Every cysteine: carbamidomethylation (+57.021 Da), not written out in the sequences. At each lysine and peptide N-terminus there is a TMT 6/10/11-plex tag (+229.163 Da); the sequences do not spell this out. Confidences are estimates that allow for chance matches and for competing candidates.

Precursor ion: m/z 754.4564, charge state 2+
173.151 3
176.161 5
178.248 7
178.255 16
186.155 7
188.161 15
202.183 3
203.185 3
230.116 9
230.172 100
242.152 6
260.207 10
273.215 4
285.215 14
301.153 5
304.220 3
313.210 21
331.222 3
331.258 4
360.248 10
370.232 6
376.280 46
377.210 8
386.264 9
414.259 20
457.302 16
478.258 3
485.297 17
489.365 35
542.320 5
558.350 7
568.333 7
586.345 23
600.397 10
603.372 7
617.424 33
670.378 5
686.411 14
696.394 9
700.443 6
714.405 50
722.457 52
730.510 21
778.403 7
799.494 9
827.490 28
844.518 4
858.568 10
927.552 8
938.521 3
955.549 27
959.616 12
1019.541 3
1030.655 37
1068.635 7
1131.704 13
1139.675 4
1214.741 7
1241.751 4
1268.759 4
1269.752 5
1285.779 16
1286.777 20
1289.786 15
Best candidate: M[Oxidation]TATQIQLK - high
Modifications: oxidation on M1
Monoisotopic mass: 1506.8845 Da
Matched intensity: 63%
Bonds covered: 8 of 8
Taxon: Desulfitobacterium hafniense
Observed mass: 1506.898 Da
Explained peaks:
173.151 3 ?
176.161 5 ?
178.248 7 ?
178.255 16 ?
186.155 7 ?
188.161 15 ?
202.183 3 ?
203.185 3 ?
230.116 9 ?
230.172 100 intact tag
242.152 6 ?
260.207 10 ?
273.215 4 ?
285.215 14 ?
301.153 5 internal-ATQ
304.220 3 ?
313.210 21 ?
331.222 3 ?
331.258 4 ?
360.248 10 ?
370.232 6 ?
376.280 46 y1
377.210 8 b1
386.264 9 ?
414.259 20 b2-CH4SO
457.302 16 ?
478.258 3 b2
485.297 17 b3-CH4SO
489.365 35 y2
542.320 5 ?
558.350 7 ?
568.333 7 ?
586.345 23 b4-CH4SO
600.397 10 y3-NH3
603.372 7 ?
617.424 33 y3
670.378 5 ?
686.411 14 ?
696.394 9 ?
700.443 6 ?
714.405 50 b5-CH4SO
722.457 52 p-CH4SO²⁺
730.510 21 y4
778.403 7 b5
799.494 9 ?
827.490 28 b6-CH4SO
844.518 4 ?
858.568 10 y5
927.552 8 ?
938.521 3 ?
955.549 27 b7-CH4SO
959.616 12 y6
1019.541 3 b7
1030.655 37 y7
1068.635 7 b8-CH4SO
1131.704 13 y8
1139.675 4 ?
1214.741 7 ?
1241.751 4 ?
1268.759 4 ?
1269.752 5 ?
1285.779 16 ?
1286.777 20 ?
1289.786 15 ?

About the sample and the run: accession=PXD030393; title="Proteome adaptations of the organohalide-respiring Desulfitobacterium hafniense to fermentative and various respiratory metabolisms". Organism: Desulfitobacterium hafniense DCB-2. Conditions of this sample: strain: DCB-2; material: cells; extract: OFF-Gel peptide fraction; fraction: 12. Digestion enzyme: trypsin. Mass spectrometer Orbitrap Fusion Lumos, fragmentation HCD.